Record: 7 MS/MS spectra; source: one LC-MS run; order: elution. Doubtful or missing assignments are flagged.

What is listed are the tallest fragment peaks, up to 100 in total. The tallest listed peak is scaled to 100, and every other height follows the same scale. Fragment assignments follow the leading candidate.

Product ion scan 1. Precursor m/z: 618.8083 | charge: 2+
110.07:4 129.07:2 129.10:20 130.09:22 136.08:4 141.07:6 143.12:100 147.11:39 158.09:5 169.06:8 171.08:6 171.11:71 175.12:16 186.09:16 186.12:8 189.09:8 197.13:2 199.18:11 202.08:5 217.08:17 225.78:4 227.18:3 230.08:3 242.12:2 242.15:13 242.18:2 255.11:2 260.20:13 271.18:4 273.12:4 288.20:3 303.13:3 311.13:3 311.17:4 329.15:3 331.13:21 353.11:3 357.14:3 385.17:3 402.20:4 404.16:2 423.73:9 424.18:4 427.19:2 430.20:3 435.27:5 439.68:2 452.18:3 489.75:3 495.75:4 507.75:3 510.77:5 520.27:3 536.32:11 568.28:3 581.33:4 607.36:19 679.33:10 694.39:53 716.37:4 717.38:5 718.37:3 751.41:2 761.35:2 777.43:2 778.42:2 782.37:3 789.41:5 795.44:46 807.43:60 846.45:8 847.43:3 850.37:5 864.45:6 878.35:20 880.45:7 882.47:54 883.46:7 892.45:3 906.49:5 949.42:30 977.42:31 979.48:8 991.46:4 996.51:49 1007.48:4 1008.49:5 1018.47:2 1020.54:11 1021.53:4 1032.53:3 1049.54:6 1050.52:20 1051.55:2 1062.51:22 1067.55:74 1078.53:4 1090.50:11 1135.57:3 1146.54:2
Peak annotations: 147.11 [y1 +K] | 260.20 [y2 +I] | 581.33 [y5 +E(+21.98)AV] | 906.49 [y8 +VPE] | 1020.54 [y9 +N] | 510.77 [y9++] | 568.28 [y10++ +D] | 217.08 [b2 +TD] | 331.13 [b3 +N] | 430.20 [b4 +V] | 878.35 [b8] | 977.42 [b9 +V] | 1090.50 [b10 +I] | 129.10 [y1-H2O] | 130.09 [y1-NH3] | 789.41 [y7-H2O] | 189.09 [a2] | 303.13 [a3] | 402.20 [a4] | 949.42 [a9] | 1062.51 [a10] | 311.17 [int NVP] | 329.15 [int DNV]
Shortlist: {"TDNVPEEAVIK, carrying a sodium ion in place of a proton (+21.982 Da) at an undetermined site": "probable"}

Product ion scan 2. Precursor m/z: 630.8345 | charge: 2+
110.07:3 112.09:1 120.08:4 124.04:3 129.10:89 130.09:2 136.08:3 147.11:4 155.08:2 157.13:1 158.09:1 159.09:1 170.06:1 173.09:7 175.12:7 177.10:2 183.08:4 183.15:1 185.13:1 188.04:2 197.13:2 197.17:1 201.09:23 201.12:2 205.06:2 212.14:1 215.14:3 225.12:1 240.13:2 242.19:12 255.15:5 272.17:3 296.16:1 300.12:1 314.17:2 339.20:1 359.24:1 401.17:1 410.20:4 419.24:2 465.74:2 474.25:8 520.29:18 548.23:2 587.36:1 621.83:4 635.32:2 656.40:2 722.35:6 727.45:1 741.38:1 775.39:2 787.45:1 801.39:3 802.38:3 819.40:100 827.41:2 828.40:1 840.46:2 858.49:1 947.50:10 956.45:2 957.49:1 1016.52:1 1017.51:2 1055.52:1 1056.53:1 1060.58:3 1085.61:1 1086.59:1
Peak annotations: 175.12 [y1 +R] | 272.17 [y2 +P] | 419.24 [y3 +F] | 520.29 [y4 +T] | 635.32 [y5 +D] | 722.35 [y6 +S] | 819.40 [y7 +P] | 410.20 [y7++] | 947.50 [y8 +K] | 474.25 [y8++] | 1060.58 [y9 +L] | 201.09 [b2 +EA] | 314.17 [b3 +L] | 741.38 [b7] | 158.09 [y1-NH3] | 255.15 [y2-NH3] | 801.39 [y7-H2O] | 802.38 [y7-NH3] | 465.74 [y8-NH3++] | 183.08 [b2-H2O] | 296.16 [b3-H2O] | 173.09 [a2] | 621.83 [parent-H2O++] | 157.13 [int AL-CO] | 185.13 [int AL] | 242.19 [int LK] | 300.12 [int PSD] | 548.23 [int PSDTF] | 112.09 [immonium R-NH3] | 120.08 [immonium F]
Shortlist: {"EALKPSDTFPR": "secure"}
Modifications: none
Chemical formula: C56H89N15O18
Termini: one end was not made by the enzyme

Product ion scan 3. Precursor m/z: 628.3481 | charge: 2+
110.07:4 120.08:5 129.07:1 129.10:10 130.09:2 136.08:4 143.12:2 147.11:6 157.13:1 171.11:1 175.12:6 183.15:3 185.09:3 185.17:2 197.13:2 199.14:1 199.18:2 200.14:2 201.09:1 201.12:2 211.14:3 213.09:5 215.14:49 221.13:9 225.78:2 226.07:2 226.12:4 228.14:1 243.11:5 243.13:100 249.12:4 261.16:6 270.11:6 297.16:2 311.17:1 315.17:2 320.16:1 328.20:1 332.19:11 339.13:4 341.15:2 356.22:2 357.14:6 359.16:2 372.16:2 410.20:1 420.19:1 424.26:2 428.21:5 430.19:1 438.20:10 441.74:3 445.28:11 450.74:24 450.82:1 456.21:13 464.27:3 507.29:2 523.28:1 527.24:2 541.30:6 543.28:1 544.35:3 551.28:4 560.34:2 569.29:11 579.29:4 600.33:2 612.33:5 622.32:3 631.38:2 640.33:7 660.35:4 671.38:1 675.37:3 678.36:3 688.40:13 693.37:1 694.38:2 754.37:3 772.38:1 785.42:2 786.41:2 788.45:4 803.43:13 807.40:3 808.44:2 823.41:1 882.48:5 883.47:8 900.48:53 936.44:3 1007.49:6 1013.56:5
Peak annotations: nothing assigned
Shortlist: unidentified

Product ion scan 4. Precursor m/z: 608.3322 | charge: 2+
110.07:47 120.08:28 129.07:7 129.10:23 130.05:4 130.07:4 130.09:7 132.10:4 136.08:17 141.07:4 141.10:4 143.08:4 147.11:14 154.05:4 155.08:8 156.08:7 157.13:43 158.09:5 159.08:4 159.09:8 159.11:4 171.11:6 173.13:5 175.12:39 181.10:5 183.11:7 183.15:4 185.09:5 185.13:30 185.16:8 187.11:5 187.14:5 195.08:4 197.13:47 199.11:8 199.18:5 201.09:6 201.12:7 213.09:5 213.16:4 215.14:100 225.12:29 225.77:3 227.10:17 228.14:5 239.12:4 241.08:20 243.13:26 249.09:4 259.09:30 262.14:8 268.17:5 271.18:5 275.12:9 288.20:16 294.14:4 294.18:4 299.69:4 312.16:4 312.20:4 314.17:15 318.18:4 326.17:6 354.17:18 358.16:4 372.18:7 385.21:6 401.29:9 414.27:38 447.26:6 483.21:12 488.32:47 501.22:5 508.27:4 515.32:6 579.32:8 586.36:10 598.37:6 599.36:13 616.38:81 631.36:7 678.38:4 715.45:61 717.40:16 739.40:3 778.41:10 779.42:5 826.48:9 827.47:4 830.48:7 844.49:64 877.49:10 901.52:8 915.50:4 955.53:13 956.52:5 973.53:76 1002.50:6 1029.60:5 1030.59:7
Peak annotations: 175.12 [y1 +R] | 288.20 [y2 +L] | 401.29 [y3 +L] | 488.32 [y4 +S] | 616.38 [y5 +Q] | 715.45 [y6 +V] | 844.49 [y7 +E] | 973.53 [y8 +E] | 243.13 [b2 +EL] | 372.18 [b3 +E] | 501.22 [b4 +E] | 158.09 [y1-NH3] | 271.18 [y2-NH3] | 598.37 [y5-H2O] | 299.69 [y5-H2O++] | 826.48 [y7-H2O] | 827.47 [y7-NH3] | 955.53 [y8-H2O] | 225.12 [b2-H2O] | 354.17 [b3-H2O] | 483.21 [b4-H2O] | 215.14 [a2] | 173.13 [int SL-CO] | 183.11 [int SL-H2O] | 201.12 [int SL] | 228.14 [int VQ] | 241.08 [int EE-H2O] | 259.09 [int EE] | 358.16 [int EEV]
Shortlist: {"ELEEVQSLLR": "secure"}
Modifications: none
Chemical formula: C52H90N14O19

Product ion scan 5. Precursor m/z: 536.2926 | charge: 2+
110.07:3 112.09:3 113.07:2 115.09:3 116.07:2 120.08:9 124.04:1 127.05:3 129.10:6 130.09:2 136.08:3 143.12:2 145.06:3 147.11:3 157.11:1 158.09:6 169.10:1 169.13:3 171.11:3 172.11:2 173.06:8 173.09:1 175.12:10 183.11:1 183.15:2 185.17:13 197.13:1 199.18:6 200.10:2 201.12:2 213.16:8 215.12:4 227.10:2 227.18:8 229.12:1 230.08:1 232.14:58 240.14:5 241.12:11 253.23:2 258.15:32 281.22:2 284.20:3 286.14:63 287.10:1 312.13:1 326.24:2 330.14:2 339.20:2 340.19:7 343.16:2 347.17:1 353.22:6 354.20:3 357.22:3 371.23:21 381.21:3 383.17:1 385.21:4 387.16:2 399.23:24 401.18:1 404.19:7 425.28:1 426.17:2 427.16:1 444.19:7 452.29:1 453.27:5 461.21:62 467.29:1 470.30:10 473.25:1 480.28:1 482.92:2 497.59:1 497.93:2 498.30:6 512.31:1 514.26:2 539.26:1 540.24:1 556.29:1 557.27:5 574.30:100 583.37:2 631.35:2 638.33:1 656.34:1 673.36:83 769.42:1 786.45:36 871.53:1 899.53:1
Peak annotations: 175.12 [y1 +R] | 232.14 [y2 +G] | 347.17 [y3 +D] | 404.19 [y4 +G] | 461.21 [y5 +G] | 574.30 [y6 +L] | 673.36 [y7 +V] | 786.45 [y8 +L] | 899.53 [y9 +L] | 173.06 [b2 +N(+0.98)G] | 286.14 [b3 +L] | 399.23 [b4 +L] | 498.30 [b5 +V] | 157.11 [y1-H2O] | 158.09 [y1-NH3] | 215.12 [y2-NH3] | 330.14 [y3-NH3] | 387.16 [y4-NH3] | 444.19 [y5-NH3] | 556.29 [y6-H2O] | 557.27 [y6-NH3] | 656.34 [y7-NH3] | 769.42 [y8-NH3] | 381.21 [b4-H2O] | 480.28 [b5-H2O] | 145.06 [a2] | 258.15 [a3] | 371.23 [a4] | 470.30 [a5] | 143.12 [int GL-CO] | 171.11 [int GL] | 185.17 [int LV-CO] | 199.18 [int LL-CO] | 213.16 [int LV] | 227.18 [int LL] | 230.08 [int GGD] | 284.20 [int GLL] | 287.10 [int GGDG] | 326.24 [int LLV] | 343.16 [int LGGD] | 112.09 [immonium R-NH3]
Shortlist: {"N(+0.98)GLLVLGGDGR": "secure"}
Modifications: deamidation on N1
Chemical formula: C45H78N14O16

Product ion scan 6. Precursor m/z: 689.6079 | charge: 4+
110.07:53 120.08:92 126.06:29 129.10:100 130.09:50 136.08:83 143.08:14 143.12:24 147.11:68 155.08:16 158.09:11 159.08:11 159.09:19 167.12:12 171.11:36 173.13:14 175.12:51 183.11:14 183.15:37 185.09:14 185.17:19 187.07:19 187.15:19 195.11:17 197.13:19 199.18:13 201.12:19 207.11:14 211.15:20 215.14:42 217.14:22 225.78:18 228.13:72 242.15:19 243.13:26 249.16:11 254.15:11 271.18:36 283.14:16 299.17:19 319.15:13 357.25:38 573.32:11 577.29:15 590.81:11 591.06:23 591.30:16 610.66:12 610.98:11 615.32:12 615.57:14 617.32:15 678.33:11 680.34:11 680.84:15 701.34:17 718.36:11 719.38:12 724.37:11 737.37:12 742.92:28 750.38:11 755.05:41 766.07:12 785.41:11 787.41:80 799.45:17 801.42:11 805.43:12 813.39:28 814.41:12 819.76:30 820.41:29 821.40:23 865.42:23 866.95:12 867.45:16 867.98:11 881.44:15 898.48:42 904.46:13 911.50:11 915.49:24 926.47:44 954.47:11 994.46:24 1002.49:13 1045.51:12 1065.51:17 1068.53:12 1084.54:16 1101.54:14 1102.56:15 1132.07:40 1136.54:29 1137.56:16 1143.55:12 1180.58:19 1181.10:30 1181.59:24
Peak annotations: nothing assigned
Shortlist: unknown

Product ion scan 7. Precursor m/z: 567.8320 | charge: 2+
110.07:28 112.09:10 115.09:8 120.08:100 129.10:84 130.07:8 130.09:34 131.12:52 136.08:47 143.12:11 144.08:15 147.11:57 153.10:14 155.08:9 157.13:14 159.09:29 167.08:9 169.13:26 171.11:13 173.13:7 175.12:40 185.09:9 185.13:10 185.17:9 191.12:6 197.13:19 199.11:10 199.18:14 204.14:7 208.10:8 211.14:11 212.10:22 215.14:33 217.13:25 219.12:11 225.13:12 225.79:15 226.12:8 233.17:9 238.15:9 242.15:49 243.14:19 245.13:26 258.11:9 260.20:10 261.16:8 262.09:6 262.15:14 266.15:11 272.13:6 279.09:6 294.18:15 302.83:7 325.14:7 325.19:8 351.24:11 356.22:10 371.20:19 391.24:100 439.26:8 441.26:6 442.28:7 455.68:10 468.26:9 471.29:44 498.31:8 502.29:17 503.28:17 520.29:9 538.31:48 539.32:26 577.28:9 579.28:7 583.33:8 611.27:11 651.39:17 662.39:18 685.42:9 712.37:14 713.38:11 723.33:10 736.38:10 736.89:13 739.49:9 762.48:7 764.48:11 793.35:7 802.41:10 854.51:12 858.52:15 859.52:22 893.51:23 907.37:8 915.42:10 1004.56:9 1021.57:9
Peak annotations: 147.11 [y1 +K] | 294.18 [y2 +F] | 391.24 [y3 +P] | 538.31 [y4 +F] | 651.39 [y5 +I] | 764.48 [y6 +I] | 893.51 [y7 +Q(+0.98)] | 1021.57 [y8 +Q] | 242.15 [b2 +LQ] | 371.20 [b3 +Q(+0.98)] | 129.10 [y1-H2O] | 130.09 [y1-NH3] | 520.29 [y4-H2O] | 1004.56 [y8-NH3] | 225.13 [b2-NH3] | 356.22 [int Q(+0.98)II] | 120.08 [immonium F]
Shortlist: {"LQQ(+0.98)IIFPFK": "probable"}
Modifications: deamidation on Q3
Chemical formula: C57H87N11O13

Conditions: The digesting enzyme was trypsin. Fragmentation = HCD.